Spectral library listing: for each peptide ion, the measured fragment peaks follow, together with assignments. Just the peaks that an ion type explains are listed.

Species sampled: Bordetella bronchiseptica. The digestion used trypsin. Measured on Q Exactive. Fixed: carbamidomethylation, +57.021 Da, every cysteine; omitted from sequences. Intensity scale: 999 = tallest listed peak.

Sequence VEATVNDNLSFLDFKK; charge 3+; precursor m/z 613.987
102.055: 373 [E immonium]
120.081: 474 [F immonium]
129.102: 618 [y(1)-18]
130.086: 84 [y(1)-17]
145.097: 71 [int AT-28]
147.112: 192 [y(1)]
155.081: 82 [int AT-18]
173.092: 216 [int AT]
201.085: 80 [int EA]
201.123: 999 [a(2)]
207.112: 80 [int SF-28]
228.134: 58 [int NL]
229.118: 571 [b(2)]
230.076: 192 [int ND]
235.107: 123 [int SF]
257.197: 56 [y(2)-18]
275.207: 174 [y(2)]
276.170: 171 [int FK]
284.124: 93 [int EAT-18]
300.153: 77 [b(3)]
302.133: 81 [int EAT]
344.119: 84 [int NDN]
348.191: 60 [int LSF]
383.192: 117 [b(4)-18]
422.276: 182 [y(3)]
463.218: 110 [int SFLD]
537.302: 154 [y(4)]
650.386: 185 [y(5)]
797.450: 84 [y(6)]
884.485: 339 [y(7)]
1111.597: 117 [y(9)]
1226.652: 74 [y(10)]
1340.693: 100 [y(11)]
Estimated probability: 99%

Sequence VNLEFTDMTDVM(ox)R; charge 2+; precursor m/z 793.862
102.056: 88 [E immonium]
120.081: 211 [F immonium]
175.119: 187 [y(1)]
186.124: 82 [a(2)]
197.092: 124 [b(2)-17]
200.139: 116 [int NL-28]
214.119: 999 [b(2)]
215.139: 72 [int LE-28]
228.134: 163 [int NL]
243.134: 162 [int LE]
249.123: 59 [int FT]
277.119: 36 [int EF]
322.153: 42 [y(2)]
327.203: 230 [b(3)]
357.176: 115 [int NLE]
357.224: 112 [y(3)-64]
421.223: 86 [y(3)]
439.217: 56 [b(4)-17]
456.246: 46 [b(4)]
536.248: 52 [y(4)]
573.298: 45 [y(5)-64]
637.295: 91 [y(5)]
704.339: 129 [y(6)-64]
768.337: 90 [y(6)]
819.369: 159 [y(7)-64]
883.360: 101 [y(7)]
920.415: 270 [y(8)-64]
984.413: 194 [y(8)]
1067.483: 339 [y(9)-64]
1131.479: 196 [y(9)]
1196.530: 145 [y(10)-64]
1260.519: 95 [y(10)]
1309.601: 70 [y(11)-64]
1373.608: 59 [y(11)]
Estimated probability: 99%

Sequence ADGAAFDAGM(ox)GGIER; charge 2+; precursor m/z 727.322
102.056: 215 [E immonium]
120.081: 606 [F immonium]
158.093: 647 [y(1)-17]
159.077: 172 [a(2)]
175.119: 684 [y(1)]
187.072: 383 [b(2)]
200.104: 189 [int GAA]
244.093: 999 [b(3)]
287.134: 168 [y(2)-17]
315.130: 558 [b(4)]
531.287: 198 [y(5)]
735.352: 174 [y(7)]
742.381: 334 [y(8)-64]
806.378: 178 [y(8)]
857.410: 392 [y(9)-64]
921.411: 334 [y(9)]
1068.466: 218 [y(10)]
1075.516: 181 [y(11)-64]
1139.509: 171 [y(11)]
Estimated probability: 99%